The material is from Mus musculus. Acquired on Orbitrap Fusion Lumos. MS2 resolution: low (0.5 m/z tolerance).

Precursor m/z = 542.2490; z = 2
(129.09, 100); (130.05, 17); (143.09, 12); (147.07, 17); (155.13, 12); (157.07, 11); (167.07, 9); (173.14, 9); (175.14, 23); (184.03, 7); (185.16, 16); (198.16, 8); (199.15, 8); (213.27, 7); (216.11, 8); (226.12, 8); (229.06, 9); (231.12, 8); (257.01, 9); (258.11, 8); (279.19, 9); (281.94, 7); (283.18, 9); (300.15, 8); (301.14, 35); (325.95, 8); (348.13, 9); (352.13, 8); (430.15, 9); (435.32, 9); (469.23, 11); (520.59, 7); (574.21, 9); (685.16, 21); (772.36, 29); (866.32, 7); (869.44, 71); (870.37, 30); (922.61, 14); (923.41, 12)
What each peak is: no assignments
Proposed peptide: unknown
Observed mass: 1082.483 Da